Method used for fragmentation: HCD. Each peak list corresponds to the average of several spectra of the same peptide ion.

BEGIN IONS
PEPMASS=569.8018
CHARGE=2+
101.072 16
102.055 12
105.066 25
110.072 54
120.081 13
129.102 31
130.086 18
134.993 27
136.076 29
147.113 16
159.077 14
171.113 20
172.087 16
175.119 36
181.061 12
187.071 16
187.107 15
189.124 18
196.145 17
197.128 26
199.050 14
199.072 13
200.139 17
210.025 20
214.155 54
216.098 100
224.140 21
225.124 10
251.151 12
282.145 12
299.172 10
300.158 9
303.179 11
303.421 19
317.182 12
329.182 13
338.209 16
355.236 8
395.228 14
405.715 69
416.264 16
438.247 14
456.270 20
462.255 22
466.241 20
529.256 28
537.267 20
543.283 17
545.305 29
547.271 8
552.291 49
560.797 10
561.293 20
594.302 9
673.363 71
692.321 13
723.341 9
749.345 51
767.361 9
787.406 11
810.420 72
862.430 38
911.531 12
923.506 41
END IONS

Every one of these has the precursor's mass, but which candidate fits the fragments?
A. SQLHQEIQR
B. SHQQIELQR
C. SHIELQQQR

A, that is, SQLHQEIQR.

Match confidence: 99%
What each peak is: 101.072 immonium Q; 102.055 immonium E; 110.072 immonium H; 175.119 y1; 199.072 b2-NH3; 216.098 b2; 251.151 internal-LH; 303.179 y2; 329.182 b3; 405.715 y6++; 416.264 y3; 438.247 a4; 462.255 y7++; 466.241 b4; 545.305 y4; 560.797 parent-H2O++; 561.293 parent-NH3++; 594.302 b5; 673.363 y5; 723.341 b6; 810.420 y6; 923.506 y7